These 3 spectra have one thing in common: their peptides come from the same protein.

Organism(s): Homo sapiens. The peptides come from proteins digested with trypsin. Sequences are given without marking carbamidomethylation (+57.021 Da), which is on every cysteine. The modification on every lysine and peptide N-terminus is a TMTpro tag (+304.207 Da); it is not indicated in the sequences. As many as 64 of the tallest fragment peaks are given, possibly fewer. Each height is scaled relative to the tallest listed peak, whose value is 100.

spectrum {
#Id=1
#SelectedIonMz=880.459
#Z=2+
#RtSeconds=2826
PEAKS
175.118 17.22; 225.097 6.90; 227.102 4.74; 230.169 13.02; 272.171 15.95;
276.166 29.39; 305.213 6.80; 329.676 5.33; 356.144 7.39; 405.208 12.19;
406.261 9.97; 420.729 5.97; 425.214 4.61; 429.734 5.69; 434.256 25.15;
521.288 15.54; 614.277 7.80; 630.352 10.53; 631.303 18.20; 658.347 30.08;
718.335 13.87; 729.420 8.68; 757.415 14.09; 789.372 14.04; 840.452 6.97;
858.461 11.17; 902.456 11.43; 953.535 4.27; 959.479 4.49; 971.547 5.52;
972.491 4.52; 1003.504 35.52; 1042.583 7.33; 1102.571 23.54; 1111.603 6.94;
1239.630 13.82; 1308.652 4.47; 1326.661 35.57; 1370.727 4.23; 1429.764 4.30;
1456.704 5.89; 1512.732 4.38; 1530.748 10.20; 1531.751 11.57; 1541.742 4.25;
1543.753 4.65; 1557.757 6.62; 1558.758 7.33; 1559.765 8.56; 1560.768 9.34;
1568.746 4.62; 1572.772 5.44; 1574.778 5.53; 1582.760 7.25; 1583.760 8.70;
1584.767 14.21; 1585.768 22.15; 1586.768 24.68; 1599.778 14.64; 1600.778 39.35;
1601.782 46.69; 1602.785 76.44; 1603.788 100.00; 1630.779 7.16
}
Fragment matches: 175.118: y1 | 276.166: y2 | 405.208: y3 | 631.303: y5 | 718.335: y6 | 789.372: y7 | 902.456: y8 | 1003.504: y9 | 1102.571: y10 | 1239.630: y11 | 1326.661: y12 | 434.256: b1 | 521.288: b2 | 658.347: b3 | 757.415: b4 | 858.461: b5 | 971.547: b6 | 1042.583: b7 | 614.277: y5-17 | 1308.652: y12-18 | 840.452: b5-18 | 953.535: b6-18 | 1111.603: b8-18 | 406.261: a1 | 630.352: a3 | 729.420: a4 | 225.097: int(SH) | 227.102: int(PE) | 356.144: int(PEE) | 425.214: int(SHVT) | 305.213: cleaved tag
Interpretation: ESHVTLASPEETR 0.99

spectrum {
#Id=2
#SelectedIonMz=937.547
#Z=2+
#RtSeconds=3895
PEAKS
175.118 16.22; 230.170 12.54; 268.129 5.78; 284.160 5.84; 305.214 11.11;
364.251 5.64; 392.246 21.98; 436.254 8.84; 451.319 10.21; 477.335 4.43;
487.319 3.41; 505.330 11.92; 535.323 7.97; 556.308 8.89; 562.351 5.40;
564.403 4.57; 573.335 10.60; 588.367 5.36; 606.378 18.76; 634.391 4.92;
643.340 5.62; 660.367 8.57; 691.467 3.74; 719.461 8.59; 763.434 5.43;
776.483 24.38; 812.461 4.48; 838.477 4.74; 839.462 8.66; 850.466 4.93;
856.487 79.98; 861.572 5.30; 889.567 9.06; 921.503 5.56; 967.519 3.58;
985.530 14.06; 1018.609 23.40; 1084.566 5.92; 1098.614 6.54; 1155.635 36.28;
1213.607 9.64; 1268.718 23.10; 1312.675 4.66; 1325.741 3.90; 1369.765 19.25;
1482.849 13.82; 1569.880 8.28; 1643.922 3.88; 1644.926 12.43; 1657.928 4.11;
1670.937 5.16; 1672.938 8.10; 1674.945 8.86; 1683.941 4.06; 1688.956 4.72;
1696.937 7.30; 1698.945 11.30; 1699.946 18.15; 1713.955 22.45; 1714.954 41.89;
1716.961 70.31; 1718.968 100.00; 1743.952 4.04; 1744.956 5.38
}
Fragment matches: 175.118: y1 | 573.335: y5 | 660.367: y6 | 856.487: y8 | 985.530: y9 | 1098.614: y10 | 1155.635: y11 | 1268.718: y12 | 1369.765: y13 | 1482.849: y14 | 392.246: b1 | 505.330: b2 | 606.378: b3 | 719.461: b4 | 776.483: b5 | 889.567: b6 | 1018.609: b7 | 556.308: y5-17 | 643.340: y6-17 | 838.477: y8-18 | 839.462: y8-17 | 967.519: y9-18 | 487.319: b2-18 | 588.367: b3-18 | 364.251: a1 | 477.335: a2 | 691.467: a4 | 861.572: a6 | 284.160: int(PVS) | 305.214: cleaved tag
Interpretation: SLTLGIEPVSPTSLR 0.99
Likely interfering peptide: MVVESAYEVIK (2+, m/z 938.54): 451.319: y1 | 535.323: b2 | 564.403: y2 | 634.391: b3 | 763.434: b4 | 850.466: b5 | 921.503: b6 | 1084.566: b7 | 1213.607: b8 | 1312.675: b9

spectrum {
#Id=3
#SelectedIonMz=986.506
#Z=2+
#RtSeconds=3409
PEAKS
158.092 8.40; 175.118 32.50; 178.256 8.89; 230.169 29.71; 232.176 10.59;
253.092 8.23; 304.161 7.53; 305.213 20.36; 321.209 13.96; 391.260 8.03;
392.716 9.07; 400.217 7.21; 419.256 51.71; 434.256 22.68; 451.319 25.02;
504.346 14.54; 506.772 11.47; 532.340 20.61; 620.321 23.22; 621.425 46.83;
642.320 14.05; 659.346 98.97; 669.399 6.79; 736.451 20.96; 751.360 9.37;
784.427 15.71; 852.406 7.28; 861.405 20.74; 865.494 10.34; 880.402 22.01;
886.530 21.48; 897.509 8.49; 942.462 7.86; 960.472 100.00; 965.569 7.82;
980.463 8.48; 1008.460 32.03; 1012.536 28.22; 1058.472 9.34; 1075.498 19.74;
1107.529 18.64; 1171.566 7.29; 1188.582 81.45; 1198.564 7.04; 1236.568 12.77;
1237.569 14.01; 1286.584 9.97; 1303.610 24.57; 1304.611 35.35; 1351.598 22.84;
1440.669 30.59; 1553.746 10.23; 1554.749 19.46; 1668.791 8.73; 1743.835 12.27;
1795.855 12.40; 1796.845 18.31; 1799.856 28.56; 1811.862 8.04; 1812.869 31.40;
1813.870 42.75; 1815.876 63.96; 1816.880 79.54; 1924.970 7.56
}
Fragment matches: 175.118: y1 | 304.161: y2 | 659.346: y5 | 861.405: y7 | 960.472: y8 | 1075.498: y9 | 1188.582: y10 | 1303.610: y11 | 1440.669: y12 | 1553.746: y13 | 419.256: b1 | 532.340: b2 | 669.399: b3 | 784.427: b4 | 897.509: b5 | 1012.536: b6 | 158.092: y1-17 | 400.217: y3-17 | 642.320: y5-17 | 942.462: y8-18 | 1058.472: y9-17 | 1171.566: y10-17 | 1286.584: y11-17 | 391.260: a1 | 504.346: a2 | 253.092: int(HD) | 305.213: cleaved tag | 1304.611: y11 iso1
Interpretation: NLHDLDVSDNQLER 0.99

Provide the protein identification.
Vasorin (VASN, Q6EMK4).

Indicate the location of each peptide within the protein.
NLHDLDVSDNQLER (217-230), ESHVTLASPEETR (315-327), SLTLGIEPVSPTSLR (463-477).

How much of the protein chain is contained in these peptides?
42 of its 673 residues (6%).